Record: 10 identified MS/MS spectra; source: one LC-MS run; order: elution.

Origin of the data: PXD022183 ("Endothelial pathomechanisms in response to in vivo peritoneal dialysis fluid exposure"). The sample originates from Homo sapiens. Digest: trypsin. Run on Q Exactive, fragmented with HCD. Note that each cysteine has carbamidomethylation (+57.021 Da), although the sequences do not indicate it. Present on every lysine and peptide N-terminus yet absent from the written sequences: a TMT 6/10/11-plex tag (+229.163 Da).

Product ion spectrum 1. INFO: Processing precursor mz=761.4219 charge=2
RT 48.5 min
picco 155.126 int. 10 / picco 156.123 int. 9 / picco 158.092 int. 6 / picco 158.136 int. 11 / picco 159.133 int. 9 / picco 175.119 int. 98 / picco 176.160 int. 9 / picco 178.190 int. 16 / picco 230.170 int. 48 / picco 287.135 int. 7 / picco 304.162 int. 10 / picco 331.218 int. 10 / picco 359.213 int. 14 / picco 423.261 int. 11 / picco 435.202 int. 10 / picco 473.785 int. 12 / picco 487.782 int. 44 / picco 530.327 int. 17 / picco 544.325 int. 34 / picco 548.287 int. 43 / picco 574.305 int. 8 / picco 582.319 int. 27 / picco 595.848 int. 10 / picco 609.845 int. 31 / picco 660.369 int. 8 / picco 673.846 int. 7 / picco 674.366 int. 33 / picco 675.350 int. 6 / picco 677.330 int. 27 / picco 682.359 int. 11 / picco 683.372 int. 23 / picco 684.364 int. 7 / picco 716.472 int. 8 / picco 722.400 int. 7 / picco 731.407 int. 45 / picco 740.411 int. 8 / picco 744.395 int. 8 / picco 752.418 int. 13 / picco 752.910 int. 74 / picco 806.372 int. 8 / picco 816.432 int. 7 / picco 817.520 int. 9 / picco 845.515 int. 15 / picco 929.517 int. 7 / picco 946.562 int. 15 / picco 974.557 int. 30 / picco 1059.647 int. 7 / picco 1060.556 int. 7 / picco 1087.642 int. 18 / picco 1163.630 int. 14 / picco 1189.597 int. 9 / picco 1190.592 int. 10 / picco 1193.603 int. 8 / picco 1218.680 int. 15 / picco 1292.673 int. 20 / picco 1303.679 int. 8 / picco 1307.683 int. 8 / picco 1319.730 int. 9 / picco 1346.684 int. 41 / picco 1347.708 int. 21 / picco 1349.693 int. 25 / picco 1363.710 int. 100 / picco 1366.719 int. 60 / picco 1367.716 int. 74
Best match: EKEELMER [99%]
Chemical formula: C59[13C]8H114N14[15N]2O21S; Cleavages seen: 7 of 7; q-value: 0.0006
Identified fragments: 158.092 [y1-NH3+], 175.119 [y1+], 230.170 [intact tag], 287.135 [y2-NH3+], 304.162 [y2+], 331.218 [a1+], 359.213 [b1+], 435.202 [y3+], 487.782 [b4++], 544.325 [b5++], 548.287 [y4+], 582.319 [y7++], 609.845 [b6++], 674.366 [b7++], 677.330 [y5+], 716.472 [b2+], 752.418 [parent-H2O++], 752.910 [parent-NH3++], 806.372 [y6+], 817.520 [a3+], 845.515 [b3+], 946.562 [a4+], 974.557 [b4+], 1059.647 [a5+], 1087.642 [b5+], 1163.630 [y7+], 1218.680 [b6+]

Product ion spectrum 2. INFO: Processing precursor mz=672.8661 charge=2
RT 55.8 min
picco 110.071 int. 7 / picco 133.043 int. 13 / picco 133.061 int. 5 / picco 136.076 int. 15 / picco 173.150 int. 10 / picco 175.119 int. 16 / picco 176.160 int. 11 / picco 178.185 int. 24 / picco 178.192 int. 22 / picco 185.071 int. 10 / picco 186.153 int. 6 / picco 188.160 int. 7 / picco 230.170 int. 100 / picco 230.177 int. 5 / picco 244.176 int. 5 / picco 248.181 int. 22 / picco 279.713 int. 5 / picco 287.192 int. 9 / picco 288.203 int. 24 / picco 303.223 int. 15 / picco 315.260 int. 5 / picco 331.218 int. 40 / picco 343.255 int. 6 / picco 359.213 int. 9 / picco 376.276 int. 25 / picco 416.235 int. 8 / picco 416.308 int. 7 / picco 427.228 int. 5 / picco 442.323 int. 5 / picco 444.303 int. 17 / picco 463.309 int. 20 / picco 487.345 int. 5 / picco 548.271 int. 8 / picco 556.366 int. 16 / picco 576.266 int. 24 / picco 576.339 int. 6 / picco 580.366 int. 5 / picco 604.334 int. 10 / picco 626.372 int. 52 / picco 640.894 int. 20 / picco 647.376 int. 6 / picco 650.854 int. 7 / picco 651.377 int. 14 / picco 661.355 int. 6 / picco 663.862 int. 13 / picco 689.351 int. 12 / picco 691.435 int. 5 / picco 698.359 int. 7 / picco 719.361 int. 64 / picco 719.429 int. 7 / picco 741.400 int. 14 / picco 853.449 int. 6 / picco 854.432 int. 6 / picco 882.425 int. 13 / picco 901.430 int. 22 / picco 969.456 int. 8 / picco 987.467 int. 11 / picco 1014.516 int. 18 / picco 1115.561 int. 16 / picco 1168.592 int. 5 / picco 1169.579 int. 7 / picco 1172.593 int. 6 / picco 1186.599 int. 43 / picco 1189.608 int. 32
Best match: TLCDYSK [99%]
Chemical formula: C53[13C]8H99N11[15N]2O18S; Cleavages seen: 6 of 6; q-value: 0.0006
Identified fragments: 133.043 [Imm-C(cam)], 136.076 [Imm-Y], 230.170 [intact tag], 303.223 [a1+], 331.218 [b1+], 376.276 [y1+], 416.308 [a2+], 444.303 [b2+], 463.309 [y2+], 576.339 [a3+], 604.334 [b3+], 626.372 [y3+], 663.862 [parent-H2O++], 719.361 [b4+], 741.400 [y4+], 854.432 [a5+], 882.425 [b5+], 901.430 [y5+], 969.456 [b6+], 1014.516 [y6+]

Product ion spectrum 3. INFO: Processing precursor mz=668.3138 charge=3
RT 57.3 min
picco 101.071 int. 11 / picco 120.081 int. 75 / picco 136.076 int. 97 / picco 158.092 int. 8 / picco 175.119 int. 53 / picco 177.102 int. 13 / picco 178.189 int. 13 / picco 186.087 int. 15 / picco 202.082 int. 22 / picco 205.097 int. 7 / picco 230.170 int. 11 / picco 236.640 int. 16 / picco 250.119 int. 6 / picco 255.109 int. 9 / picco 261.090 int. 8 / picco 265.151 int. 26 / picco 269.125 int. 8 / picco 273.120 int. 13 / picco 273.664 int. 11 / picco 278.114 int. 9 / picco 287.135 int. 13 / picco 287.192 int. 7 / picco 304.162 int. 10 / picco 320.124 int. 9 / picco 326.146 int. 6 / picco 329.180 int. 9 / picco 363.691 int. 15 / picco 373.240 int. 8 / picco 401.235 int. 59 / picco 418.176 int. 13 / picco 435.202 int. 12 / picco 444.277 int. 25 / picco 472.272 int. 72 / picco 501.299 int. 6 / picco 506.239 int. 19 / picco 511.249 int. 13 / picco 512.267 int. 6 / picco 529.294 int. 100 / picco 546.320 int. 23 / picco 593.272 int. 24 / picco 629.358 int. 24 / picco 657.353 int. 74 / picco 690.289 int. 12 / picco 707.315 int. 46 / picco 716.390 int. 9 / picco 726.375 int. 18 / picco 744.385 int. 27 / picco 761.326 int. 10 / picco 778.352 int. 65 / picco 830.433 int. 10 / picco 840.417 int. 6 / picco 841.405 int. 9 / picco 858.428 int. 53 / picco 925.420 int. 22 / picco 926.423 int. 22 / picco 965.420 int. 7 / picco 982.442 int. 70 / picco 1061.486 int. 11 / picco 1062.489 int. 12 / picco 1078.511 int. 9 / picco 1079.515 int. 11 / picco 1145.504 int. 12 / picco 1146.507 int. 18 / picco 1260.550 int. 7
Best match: GNAGQSNYGFANSAMER [99%]
Chemical formula: C80[13C]4H128N25[15N]O29S; Cleavages seen: 16 of 16; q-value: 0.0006
Identified fragments: 101.071 [Imm-Q], 120.081 [Imm-F], 136.076 [Imm-Y], 158.092 [y1-NH3+], 175.119 [y1+], 177.102 [internal GF-CO], 186.087 [internal NA], 202.082 [internal SN], 205.097 [internal GF], 230.170 [intact tag], 250.119 [internal NY-CO], 255.109 [internal GQS-H2O], 261.090 [internal ME], 273.120 [internal GQS], 278.114 [internal NY], 287.135 [y2-NH3+], 287.192 [b1+], 304.162 [y2+], 373.240 [a2+], 401.235 [b2+], 418.176 [y3-NH3+], 435.202 [y3+], 444.277 [a3+], 472.272 [b3+], 501.299 [a4+], 506.239 [y4+], 512.267 [b4-NH3+], 529.294 [b4+], 593.272 [y5+], 629.358 [a5+], 657.353 [b5+], 690.289 [y6-NH3+], 707.315 [y6+], 716.390 [a6+], 726.375 [b6-H2O+], 744.385 [b6+], 761.326 [y7-NH3+], 778.352 [y7+], 830.433 [a7+], 840.417 [b7-H2O+], 841.405 [b7-NH3+], 858.428 [b7+], 925.420 [y8+], 926.423 [y8+ 13C], 965.420 [y9-NH3+], 982.442 [y9+], 1061.486 [b9-NH3+], 1062.489 [b9-NH3+ 13C], 1078.511 [b9+], 1079.515 [b9+ 13C], 1145.504 [y10+]

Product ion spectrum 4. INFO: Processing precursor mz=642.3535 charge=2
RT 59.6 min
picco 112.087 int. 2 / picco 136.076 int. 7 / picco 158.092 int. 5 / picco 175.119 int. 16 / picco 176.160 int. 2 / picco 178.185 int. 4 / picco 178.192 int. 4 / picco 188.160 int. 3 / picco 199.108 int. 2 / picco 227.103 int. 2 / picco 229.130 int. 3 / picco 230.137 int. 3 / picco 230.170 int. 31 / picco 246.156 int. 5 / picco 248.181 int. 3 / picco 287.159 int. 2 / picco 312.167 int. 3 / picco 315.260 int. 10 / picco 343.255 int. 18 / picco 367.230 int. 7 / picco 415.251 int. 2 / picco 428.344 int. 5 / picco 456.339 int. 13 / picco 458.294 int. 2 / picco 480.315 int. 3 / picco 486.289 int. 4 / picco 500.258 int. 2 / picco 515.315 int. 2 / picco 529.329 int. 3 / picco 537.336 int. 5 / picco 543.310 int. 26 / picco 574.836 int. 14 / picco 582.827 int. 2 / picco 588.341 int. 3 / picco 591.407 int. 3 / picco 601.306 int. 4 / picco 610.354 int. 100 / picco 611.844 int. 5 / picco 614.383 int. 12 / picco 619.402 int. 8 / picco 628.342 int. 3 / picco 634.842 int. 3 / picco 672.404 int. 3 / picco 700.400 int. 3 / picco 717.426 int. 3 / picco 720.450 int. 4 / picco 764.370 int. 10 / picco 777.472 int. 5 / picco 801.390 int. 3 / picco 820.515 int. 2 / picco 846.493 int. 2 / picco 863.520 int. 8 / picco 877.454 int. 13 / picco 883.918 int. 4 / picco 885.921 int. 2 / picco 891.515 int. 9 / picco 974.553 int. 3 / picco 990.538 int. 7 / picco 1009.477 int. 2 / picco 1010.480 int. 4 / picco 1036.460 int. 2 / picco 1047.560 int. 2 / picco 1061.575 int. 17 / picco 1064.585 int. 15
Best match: LIYTGNM[Oxidation]AR [99%]
Chemical formula: C53[13C]4H95N14[15N]O16S; Cleavages seen: 8 of 8; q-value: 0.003
Identified fragments: 112.087 [Imm-R-NH3], 136.076 [Imm-Y], 158.092 [y1-NH3+], 175.119 [y1+], 229.130 [y2-NH3+], 230.170 [intact tag], 246.156 [y2+], 315.260 [a1+], 343.255 [b1+], 428.344 [a2+], 456.339 [b2+], 500.258 [y5-CH4SO+], 591.407 [a3+], 601.306 [y6-CH4SO+], 610.354 [parent-CH4SO++], 619.402 [b3+], 720.450 [b4+], 764.370 [y7-CH4SO+], 777.472 [b5+], 863.520 [a6+], 877.454 [y8-CH4SO+], 891.515 [b6+], 974.553 [b7-CH4SO+]

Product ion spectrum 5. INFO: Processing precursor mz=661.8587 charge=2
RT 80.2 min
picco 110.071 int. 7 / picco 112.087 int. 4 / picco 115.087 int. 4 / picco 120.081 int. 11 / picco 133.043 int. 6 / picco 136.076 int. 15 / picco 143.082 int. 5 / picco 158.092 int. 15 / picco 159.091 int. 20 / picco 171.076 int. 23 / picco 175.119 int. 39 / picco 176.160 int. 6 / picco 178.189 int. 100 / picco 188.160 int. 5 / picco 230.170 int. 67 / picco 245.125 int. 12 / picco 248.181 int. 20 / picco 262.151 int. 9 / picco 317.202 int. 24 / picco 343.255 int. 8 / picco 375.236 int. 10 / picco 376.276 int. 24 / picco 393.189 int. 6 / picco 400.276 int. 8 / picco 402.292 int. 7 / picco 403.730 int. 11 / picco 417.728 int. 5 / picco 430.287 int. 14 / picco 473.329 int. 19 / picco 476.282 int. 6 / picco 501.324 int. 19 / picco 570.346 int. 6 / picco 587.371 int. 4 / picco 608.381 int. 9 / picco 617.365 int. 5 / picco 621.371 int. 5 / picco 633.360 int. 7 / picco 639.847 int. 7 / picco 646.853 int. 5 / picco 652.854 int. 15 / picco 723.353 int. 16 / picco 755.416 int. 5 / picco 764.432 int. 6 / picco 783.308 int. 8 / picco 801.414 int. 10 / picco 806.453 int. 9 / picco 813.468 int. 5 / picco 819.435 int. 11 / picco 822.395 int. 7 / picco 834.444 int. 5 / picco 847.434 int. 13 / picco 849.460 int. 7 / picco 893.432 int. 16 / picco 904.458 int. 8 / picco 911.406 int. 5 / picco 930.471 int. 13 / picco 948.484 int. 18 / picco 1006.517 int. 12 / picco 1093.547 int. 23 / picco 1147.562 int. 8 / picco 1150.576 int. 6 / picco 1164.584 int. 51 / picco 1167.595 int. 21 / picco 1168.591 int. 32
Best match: SIACWTLSR [99%]
Chemical formula: C55[13C]4H96N15[15N]O16S; Cleavages seen: 7 of 8; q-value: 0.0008
Identified fragments: 112.087 [Imm-R-NH3], 133.043 [Imm-C(cam)], 158.092 [y1-NH3+], 159.091 [Imm-W], 175.119 [y1+], 230.170 [intact tag], 245.125 [y2-NH3+], 262.151 [y2+], 317.202 [b1+], 375.236 [y3+], 402.292 [a2+], 430.287 [b2+], 473.329 [a3+], 476.282 [y4+], 501.324 [b3+], 652.854 [parent-H2O++], 819.435 [a5+], 822.395 [y6+], 847.434 [b5+], 893.432 [y7+], 930.471 [b6-H2O+], 948.484 [b6+], 1006.517 [y8+]

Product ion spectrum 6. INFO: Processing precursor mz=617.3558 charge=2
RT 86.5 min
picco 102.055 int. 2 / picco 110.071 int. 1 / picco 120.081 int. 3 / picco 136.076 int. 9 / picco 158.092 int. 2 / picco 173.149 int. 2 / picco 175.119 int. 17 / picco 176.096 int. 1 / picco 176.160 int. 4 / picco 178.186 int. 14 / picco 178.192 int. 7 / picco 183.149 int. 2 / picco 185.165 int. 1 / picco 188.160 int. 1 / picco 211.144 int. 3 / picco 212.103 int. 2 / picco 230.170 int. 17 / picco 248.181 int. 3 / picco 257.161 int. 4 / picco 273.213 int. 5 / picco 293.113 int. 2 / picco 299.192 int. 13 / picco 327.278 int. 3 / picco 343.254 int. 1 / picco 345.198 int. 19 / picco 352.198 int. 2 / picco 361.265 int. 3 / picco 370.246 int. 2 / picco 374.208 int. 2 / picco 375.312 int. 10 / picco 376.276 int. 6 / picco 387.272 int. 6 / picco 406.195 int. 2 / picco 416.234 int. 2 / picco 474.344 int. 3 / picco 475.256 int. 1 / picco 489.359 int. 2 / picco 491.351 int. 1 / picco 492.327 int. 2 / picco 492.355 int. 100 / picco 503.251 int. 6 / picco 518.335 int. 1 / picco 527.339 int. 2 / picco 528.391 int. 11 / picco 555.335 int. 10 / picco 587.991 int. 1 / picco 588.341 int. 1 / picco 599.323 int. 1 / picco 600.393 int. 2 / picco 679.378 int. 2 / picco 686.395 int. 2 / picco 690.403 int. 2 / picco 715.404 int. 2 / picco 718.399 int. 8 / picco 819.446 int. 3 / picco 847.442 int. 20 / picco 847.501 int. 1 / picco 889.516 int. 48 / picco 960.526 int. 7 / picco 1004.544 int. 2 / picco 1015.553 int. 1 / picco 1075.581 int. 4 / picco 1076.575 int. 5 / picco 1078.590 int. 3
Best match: DPLYEIVR [99%]
Chemical formula: C54[13C]4H93N12[15N]O16; Cleavages seen: 6 of 7; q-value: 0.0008
Identified fragments: 102.055 [Imm-E], 136.076 [Imm-Y], 158.092 [y1-NH3+], 175.119 [y1+], 230.170 [intact tag], 257.161 [y2-NH3+], 345.198 [b1+], 370.246 [y3-NH3+], 374.208 [internal PLY], 387.272 [y3+], 406.195 [internal LYE], 503.251 [internal PLYE], 527.339 [a3+], 555.335 [b3+], 679.378 [y5+], 690.403 [a4+], 715.404 [internal PLYEIV], 718.399 [b4+], 819.446 [a5+], 847.442 [b5+], 889.516 [y7+], 960.526 [b6+]

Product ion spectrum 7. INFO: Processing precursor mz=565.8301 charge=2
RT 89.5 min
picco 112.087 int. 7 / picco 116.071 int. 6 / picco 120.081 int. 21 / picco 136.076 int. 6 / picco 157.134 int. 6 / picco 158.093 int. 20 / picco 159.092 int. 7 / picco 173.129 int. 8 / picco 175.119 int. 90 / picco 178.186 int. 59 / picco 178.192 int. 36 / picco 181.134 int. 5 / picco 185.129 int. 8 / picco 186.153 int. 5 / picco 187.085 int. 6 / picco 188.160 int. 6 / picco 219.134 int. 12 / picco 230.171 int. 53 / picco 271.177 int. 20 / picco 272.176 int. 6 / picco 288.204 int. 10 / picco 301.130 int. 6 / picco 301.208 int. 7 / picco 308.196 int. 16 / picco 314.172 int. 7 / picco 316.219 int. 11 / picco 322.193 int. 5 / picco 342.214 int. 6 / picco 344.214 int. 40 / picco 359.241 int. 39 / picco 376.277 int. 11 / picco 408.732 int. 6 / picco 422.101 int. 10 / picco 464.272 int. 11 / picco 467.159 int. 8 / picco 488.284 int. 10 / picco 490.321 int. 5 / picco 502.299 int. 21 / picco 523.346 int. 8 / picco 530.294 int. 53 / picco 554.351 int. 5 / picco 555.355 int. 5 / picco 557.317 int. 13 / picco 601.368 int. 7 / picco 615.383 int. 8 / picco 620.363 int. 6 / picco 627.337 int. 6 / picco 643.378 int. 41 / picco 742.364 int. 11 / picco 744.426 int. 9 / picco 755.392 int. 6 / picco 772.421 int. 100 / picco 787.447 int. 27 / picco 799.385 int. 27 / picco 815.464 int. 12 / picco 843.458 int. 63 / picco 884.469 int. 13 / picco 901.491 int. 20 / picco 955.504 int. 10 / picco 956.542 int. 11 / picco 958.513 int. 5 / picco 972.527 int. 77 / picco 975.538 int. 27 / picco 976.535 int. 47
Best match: NWIEALR [99%]
Chemical formula: C49[13C]4H84N13[15N]O13; Cleavages seen: 6 of 6; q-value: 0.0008
Identified fragments: 112.087 [Imm-R-NH3], 157.134 [internal AL-CO], 158.093 [y1-NH3+], 159.092 [Imm-W], 175.119 [y1+], 185.129 [internal AL], 230.171 [intact tag], 271.177 [y2-NH3+], 288.204 [y2+], 314.172 [internal IEA], 316.219 [a1+], 342.214 [y3-NH3+], 344.214 [b1+], 359.241 [y3+], 488.284 [y4+], 502.299 [a2+], 530.294 [b2+], 557.317 [parent-NH3++], 601.368 [y5+], 615.383 [a3+], 643.378 [b3+], 744.426 [a4+], 755.392 [b4-NH3+], 772.421 [b4+], 787.447 [y6+], 815.464 [a5+], 843.458 [b5+], 956.542 [b6+]

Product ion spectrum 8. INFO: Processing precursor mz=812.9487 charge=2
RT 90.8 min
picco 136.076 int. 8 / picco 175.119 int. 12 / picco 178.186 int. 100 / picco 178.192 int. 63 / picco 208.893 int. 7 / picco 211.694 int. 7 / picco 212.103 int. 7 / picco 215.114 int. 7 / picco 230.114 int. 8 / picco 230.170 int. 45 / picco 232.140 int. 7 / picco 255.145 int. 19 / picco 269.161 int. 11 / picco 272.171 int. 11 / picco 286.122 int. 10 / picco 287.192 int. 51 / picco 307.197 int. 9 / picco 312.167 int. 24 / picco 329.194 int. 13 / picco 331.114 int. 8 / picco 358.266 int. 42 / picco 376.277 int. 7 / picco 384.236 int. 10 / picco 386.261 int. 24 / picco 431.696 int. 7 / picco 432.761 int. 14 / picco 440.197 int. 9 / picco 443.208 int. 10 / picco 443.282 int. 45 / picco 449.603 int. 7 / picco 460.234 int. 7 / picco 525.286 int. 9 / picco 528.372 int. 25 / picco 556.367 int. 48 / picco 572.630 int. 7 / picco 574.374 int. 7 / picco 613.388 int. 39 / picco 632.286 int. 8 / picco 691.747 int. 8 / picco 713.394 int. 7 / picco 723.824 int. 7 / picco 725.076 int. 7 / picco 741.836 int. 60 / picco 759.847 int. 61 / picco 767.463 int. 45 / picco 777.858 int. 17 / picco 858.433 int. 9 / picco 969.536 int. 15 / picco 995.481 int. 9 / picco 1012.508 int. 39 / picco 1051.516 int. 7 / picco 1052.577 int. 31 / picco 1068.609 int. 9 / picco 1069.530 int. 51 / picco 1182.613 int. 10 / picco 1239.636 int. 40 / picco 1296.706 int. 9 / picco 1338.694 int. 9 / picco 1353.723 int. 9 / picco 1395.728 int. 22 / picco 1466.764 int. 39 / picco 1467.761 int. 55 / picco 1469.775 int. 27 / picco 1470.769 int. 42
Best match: GVGLGPGPMGLMGPR [99%]
Chemical formula: C68[13C]4H122N19[15N]O18S2; Cleavages seen: 11 of 14; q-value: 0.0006
Identified fragments: 175.119 [y1+], 212.103 [internal GPG], 230.170 [intact tag], 255.145 [y2-NH3+], 272.171 [y2+], 286.122 [internal GPM], 287.192 [b1+], 312.167 [y3-NH3+], 329.194 [y3+], 358.266 [a2+], 386.261 [b2+], 440.197 [internal PGPMG], 443.208 [y4-NH3+], 443.282 [b3+], 460.234 [y4+], 528.372 [a4+], 556.367 [b4+], 613.388 [b5+], 767.463 [b7+], 858.433 [y8+], 995.481 [y10-NH3+], 1012.508 [y10+], 1052.577 [b10+], 1069.530 [y11+], 1182.613 [y12+], 1239.636 [y13+], 1296.706 [b12+], 1338.694 [y14+], 1353.723 [b13+]

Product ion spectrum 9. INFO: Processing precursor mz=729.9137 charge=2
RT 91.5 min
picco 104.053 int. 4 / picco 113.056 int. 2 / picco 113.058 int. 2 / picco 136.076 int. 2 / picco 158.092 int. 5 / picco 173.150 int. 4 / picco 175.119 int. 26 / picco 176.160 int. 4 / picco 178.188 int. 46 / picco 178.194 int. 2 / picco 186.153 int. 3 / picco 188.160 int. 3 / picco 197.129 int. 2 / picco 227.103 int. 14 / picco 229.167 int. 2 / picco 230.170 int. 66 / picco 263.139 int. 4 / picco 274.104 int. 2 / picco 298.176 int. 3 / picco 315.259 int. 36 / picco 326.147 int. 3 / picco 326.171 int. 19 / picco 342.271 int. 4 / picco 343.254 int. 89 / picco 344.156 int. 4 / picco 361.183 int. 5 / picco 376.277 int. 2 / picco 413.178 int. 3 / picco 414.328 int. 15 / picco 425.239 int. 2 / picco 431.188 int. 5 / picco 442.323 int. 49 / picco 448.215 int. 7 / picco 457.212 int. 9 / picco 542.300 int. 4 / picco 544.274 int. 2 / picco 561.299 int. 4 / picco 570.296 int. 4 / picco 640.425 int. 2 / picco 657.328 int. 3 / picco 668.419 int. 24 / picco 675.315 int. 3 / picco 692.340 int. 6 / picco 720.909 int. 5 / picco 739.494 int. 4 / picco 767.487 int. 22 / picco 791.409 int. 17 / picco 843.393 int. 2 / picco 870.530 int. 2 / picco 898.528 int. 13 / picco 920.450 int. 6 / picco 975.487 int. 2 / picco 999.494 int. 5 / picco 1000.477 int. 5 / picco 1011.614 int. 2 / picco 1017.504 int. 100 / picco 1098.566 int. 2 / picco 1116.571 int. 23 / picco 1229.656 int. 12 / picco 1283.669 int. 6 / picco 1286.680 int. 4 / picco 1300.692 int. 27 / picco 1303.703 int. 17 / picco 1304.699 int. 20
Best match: LVPEVMLSGER [99%]
Chemical formula: C61[13C]4H112N15[15N]O19S; Cleavages seen: 9 of 10; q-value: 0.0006
Identified fragments: 104.053 [Imm-M], 158.092 [y1-NH3+], 175.119 [y1+], 197.129 [internal VP], 227.103 [internal PE], 230.170 [intact tag], 274.104 [internal SGE], 315.259 [a1+], 326.171 [internal VPE], 343.254 [b1+], 344.156 [y3-NH3+], 361.183 [y3+], 414.328 [a2+], 425.239 [internal VPEV], 431.188 [y4-NH3+], 442.323 [b2+], 448.215 [y4+], 457.212 [internal PEVM], 544.274 [y5-NH3+], 561.299 [y5+], 570.296 [internal PEVML], 640.425 [a4+], 657.328 [internal PEVMLS], 668.419 [b4+], 675.315 [y6-NH3+], 692.340 [y6+], 720.909 [parent-H2O++], 739.494 [a5+], 767.487 [b5+], 791.409 [y7+], 870.530 [a6+], 898.528 [b6+], 920.450 [y8+], 999.494 [y9-H2O+], 1000.477 [y9-NH3+], 1011.614 [b7+], 1017.504 [y9+], 1098.566 [y10-H2O+], 1116.571 [y10+]

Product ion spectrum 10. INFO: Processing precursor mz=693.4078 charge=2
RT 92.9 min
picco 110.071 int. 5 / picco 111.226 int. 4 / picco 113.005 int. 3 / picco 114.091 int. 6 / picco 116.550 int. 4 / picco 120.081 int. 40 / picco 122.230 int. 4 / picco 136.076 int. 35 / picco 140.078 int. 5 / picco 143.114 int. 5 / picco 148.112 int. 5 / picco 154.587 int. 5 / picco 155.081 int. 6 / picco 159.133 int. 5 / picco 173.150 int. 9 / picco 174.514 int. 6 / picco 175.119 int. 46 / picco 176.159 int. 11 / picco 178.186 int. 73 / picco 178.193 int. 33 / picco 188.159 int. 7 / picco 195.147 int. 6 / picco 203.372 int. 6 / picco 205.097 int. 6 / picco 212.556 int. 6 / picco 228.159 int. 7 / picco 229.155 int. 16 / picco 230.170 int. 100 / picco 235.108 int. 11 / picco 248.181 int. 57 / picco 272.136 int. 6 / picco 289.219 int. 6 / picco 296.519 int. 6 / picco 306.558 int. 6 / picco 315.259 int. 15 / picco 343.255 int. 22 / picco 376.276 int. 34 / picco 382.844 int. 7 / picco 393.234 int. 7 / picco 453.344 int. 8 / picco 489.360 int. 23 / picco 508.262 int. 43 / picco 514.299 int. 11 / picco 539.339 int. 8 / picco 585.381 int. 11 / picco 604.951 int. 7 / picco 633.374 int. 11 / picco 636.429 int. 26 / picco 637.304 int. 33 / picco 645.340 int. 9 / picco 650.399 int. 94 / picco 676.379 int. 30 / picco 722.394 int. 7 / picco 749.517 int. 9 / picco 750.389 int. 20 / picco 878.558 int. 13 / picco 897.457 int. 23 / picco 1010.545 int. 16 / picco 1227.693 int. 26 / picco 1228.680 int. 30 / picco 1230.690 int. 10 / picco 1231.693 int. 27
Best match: YDEIFLK [99%]
Chemical formula: C61[13C]8H106N10[15N]2O17; Cleavages seen: 6 of 6; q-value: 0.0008
Identified fragments: 120.081 [Imm-F], 136.076 [Imm-Y], 230.170 [intact tag], 376.276 [y1+], 393.234 [b1+], 489.360 [y2+], 508.262 [b2+], 636.429 [y3+], 637.304 [b3+], 722.394 [a4+], 749.517 [y4+], 750.389 [b4+], 878.558 [y5+], 897.457 [b5+], 1010.545 [b6+]